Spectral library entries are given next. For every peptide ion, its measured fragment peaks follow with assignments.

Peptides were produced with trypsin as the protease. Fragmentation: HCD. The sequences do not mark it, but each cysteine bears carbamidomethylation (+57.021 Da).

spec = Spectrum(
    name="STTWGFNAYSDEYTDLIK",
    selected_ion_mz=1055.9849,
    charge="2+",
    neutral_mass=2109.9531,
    ions=[
    (147.113,11,"y1"),
    (159.092,63,"imm W"),
    (171.077,14,"b2-H2O"),
    (183.149,9),
    (228.097,7),
    (228.134,13),
    (244.108,16,"int. WG"),
    (254.114,13),
    (260.140,22,"int. TW-CO"),
    (260.196,12,"y2"),
    (272.124,42,"b3-H2O"),
    (288.133,22,"int. TW"),
    (290.136,9,"b3"),
    (325.187,15),
    (345.155,12,"int. TWG"),
    (373.280,17,"y3"),
    (390.177,10,"int. GFNA"),
    (396.186,7),
    (413.217,15),
    (423.237,10),
    (448.219,8,"a4"),
    (458.202,22,"b4-H2O"),
    (476.213,10,"b4"),
    (488.307,18,"y4"),
    (493.236,15),
    (497.214,14),
    (505.222,7,"int. WGFN"),
    (510.265,14),
    (515.225,17,"b5-H2O"),
    (533.237,8,"b5"),
    (576.258,9),
    (578.332,7),
    (589.359,25,"y5"),
    (606.327,12),
    (623.350,10),
    (644.282,9),
    (662.294,7,"b6-H2O"),
    (711.252,8),
    (752.417,20,"y6"),
    (824.330,11),
    (865.388,11,"b8"),
    (874.319,8),
    (881.462,18,"y7"),
    (987.397,7),
    (996.488,17,"y8"),
    (1058.434,7),
    (1059.413,8),
    (1065.503,36,"y9-H2O"),
    (1083.520,60,"y9"),
    (1164.566,8),
    (1246.583,62,"y10"),
    (1317.621,40,"y11"),
    (1319.610,11),
    (1414.642,11,"y12-NH3"),
    (1431.667,51,"y12"),
    (1488.754,100),
    (1578.725,22,"y13"),
    (1618.737,8,"y14-NH3"),
    (1635.758,55,"y14"),
    (1636.756,62,"y14 iso1"),
    (1698.896,13),
    (1699.885,19),
    (1700.848,9),
    (1821.833,8,"y15")
]
)
Estimated probability: 99%

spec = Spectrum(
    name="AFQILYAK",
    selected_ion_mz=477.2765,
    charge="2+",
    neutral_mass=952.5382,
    ions=[
    (147.102,2),
    (147.113,34,"y1"),
    (153.066,8),
    (159.059,2),
    (165.102,7),
    (171.062,2),
    (171.076,60),
    (191.118,100,"a2"),
    (196.143,7),
    (197.128,9),
    (199.180,4,"int. IL-CO"),
    (200.140,4,"y2-H2O"),
    (214.155,14,"int. QI-CO"),
    (218.150,32,"y2"),
    (219.080,56),
    (219.112,20,"b2"),
    (224.139,7),
    (227.175,9,"int. IL"),
    (230.114,2),
    (233.165,8),
    (236.140,3),
    (242.150,14,"int. QI"),
    (244.165,7),
    (247.075,8),
    (249.160,4,"int. LY-CO"),
    (259.107,3),
    (260.197,18),
    (261.160,3),
    (276.134,15,"int. FQ"),
    (277.155,7,"int. LY"),
    (283.140,2),
    (304.131,3),
    (320.162,11),
    (337.224,7),
    (338.209,9),
    (345.204,4),
    (347.172,11,"b3"),
    (348.191,2,"int. LYA"),
    (355.233,14,"int. QIL"),
    (359.218,18),
    (381.213,54,"y3"),
    (390.240,4,"int. ILY"),
    (403.199,3),
    (407.265,11),
    (430.208,4),
    (431.195,3),
    (433.244,2,"y7-NH3^2+"),
    (448.218,4),
    (449.228,2),
    (494.297,38,"y4"),
    (500.288,7),
    (501.276,8),
    (518.297,3,"int. QILY"),
    (543.292,3),
    (579.351,28),
    (589.338,3),
    (607.381,39,"y5"),
    (689.402,7),
    (690.386,27),
    (691.379,14),
    (707.409,30),
    (717.430,10),
    (718.416,38,"y6-NH3"),
    (735.437,32,"y6")
]
)
Estimated probability: 99%

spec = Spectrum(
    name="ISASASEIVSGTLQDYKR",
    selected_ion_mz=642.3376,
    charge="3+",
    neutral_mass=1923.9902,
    ions=[
    (159.077,17,"int. SA"),
    (169.133,4),
    (173.091,8),
    (173.128,27,"a2"),
    (175.119,27,"y1"),
    (183.113,24,"b2-H2O"),
    (199.071,5,"int. SE-H2O"),
    (201.087,11),
    (201.123,24,"b2"),
    (207.113,20),
    (217.082,10,"int. SE"),
    (219.116,15),
    (228.097,15,"int. SAS-H2O"),
    (235.108,17),
    (246.108,9,"int. SAS"),
    (247.110,11),
    (254.150,13,"b3-H2O"),
    (270.108,5),
    (299.134,14),
    (330.167,15,"int. SEI"),
    (357.141,9),
    (375.153,5,"int. SASE"),
    (382.142,27),
    (432.221,19),
    (446.188,5),
    (466.275,15,"y3"),
    (470.228,4),
    (488.236,5),
    (492.779,4),
    (497.201,14),
    (515.210,11),
    (534.281,5,"y9^2+"),
    (534.779,13),
    (545.305,10),
    (581.306,10,"y4"),
    (583.812,17,"y10^2+"),
    (602.326,60),
    (628.292,11,"b7-H2O"),
    (640.355,9,"y11^2+"),
    (704.877,8,"y12^2+"),
    (709.367,21,"y5"),
    (715.412,29),
    (748.387,13,"y13^2+"),
    (748.898,10),
    (760.410,16),
    (783.909,5,"y14^2+"),
    (802.441,77),
    (822.448,14,"y6"),
    (827.424,10,"y15^2+"),
    (827.927,11,"y15^2+ iso1"),
    (862.931,15),
    (863.447,11),
    (901.510,49),
    (906.459,14,"y17^2+"),
    (923.497,10,"y7"),
    (980.515,40,"y8"),
    (984.552,12),
    (1048.533,8),
    (1049.552,10),
    (1050.538,12),
    (1067.548,100,"y9"),
    (1166.619,76,"y10"),
    (1279.711,27,"y11"),
    (1495.772,13,"y13")
]
)
Estimated probability: 99%

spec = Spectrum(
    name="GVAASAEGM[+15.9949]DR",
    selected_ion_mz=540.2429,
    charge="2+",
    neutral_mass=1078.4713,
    ions=[
    (143.081,15,"int. AA"),
    (143.527,3),
    (147.112,4),
    (157.086,4),
    (157.097,88,"b2"),
    (157.110,7,"y1-H2O"),
    (159.076,24,"int. AS"),
    (161.092,9),
    (163.243,3),
    (171.076,15),
    (171.113,3,"int. VA"),
    (175.119,20,"y1"),
    (176.150,3),
    (183.113,23),
    (185.452,3),
    (189.087,4),
    (228.135,97,"b3"),
    (230.113,6,"int. AAS"),
    (231.958,3),
    (242.113,8),
    (254.148,6),
    (261.158,4),
    (266.074,5),
    (270.146,4),
    (271.176,7,"a4"),
    (283.140,4),
    (299.172,8,"b4"),
    (343.235,5),
    (358.214,4),
    (368.191,5,"b5-H2O"),
    (381.104,7),
    (382.159,5,"y7-H2O^2+"),
    (386.208,6,"b5"),
    (391.158,4,"y7^2+"),
    (401.029,5),
    (430.207,24,"y4-CH4SO"),
    (440.652,4),
    (453.195,5,"y9-H2O^2+"),
    (455.644,5),
    (464.143,4),
    (464.211,7),
    (491.726,15),
    (494.202,60,"y4"),
    (495.197,6),
    (499.743,6),
    (507.185,5),
    (518.725,16),
    (532.236,6),
    (559.246,27,"y5-CH4SO"),
    (623.247,46,"y5"),
    (630.281,36,"y6-CH4SO"),
    (645.359,13),
    (694.285,59,"y6"),
    (717.315,91,"y7-CH4SO"),
    (732.398,8),
    (781.315,100,"y7"),
    (788.352,55,"y8-CH4SO"),
    (819.423,20),
    (852.352,40,"y8"),
    (859.390,48,"y9-CH4SO"),
    (861.386,6),
    (890.454,8),
    (923.387,45,"y9"),
    (993.794,5)
]
)
Estimated probability: 99%

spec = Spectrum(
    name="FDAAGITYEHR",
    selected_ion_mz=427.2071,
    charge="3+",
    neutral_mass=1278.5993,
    ions=[
    (141.065,1),
    (143.081,8,"int. AA"),
    (143.118,18,"int. GI-CO"),
    (146.096,2),
    (159.076,18,"int. DA-CO"),
    (171.112,4,"int. GI"),
    (175.087,2),
    (175.119,26,"y1"),
    (187.071,25,"int. DA"),
    (190.086,2),
    (191.117,5),
    (200.103,11,"int. AAG"),
    (212.107,2,"y3-H2O^2+"),
    (215.139,2,"int. IT"),
    (217.097,24),
    (228.097,5),
    (235.107,24,"a2"),
    (237.124,8),
    (242.151,2,"int. AGI"),
    (244.093,2),
    (249.097,1,"int. EH-H2O"),
    (252.145,4),
    (254.148,1,"int. GIT-H2O"),
    (258.109,10,"int. DAA"),
    (263.102,29,"b2"),
    (267.107,2,"int. EH"),
    (272.160,4,"int. GIT"),
    (277.141,2),
    (285.191,8),
    (288.135,2),
    (294.167,2,"y2-H2O"),
    (295.151,5,"y2-NH3"),
    (297.120,2),
    (302.645,4,"y4^2+"),
    (312.178,41,"y2"),
    (315.129,19,"int. DAAG"),
    (334.140,6,"b3"),
    (343.198,2,"int. AGIT"),
    (344.164,4,"y5-H2O^2+"),
    (353.168,11,"y5^2+"),
    (391.162,1),
    (409.711,2,"y6^2+"),
    (417.174,1),
    (423.208,1,"y3-H2O"),
    (424.197,1,"y3-NH3"),
    (434.207,2),
    (438.223,4,"y7^2+"),
    (441.219,24,"y3"),
    (462.197,2,"b5"),
    (473.741,4,"y8^2+"),
    (509.264,2,"y9^2+"),
    (604.282,44,"y4"),
    (645.297,2),
    (661.307,5),
    (687.322,6,"y5-H2O"),
    (688.303,7,"y5-NH3"),
    (705.202,2),
    (705.231,1),
    (705.330,100,"y5"),
    (818.414,11,"y6"),
    (857.433,3,"y7-H2O"),
    (875.435,36,"y7"),
    (928.460,1,"y8-H2O"),
    (946.474,12,"y8")
]
)
Estimated probability: 99%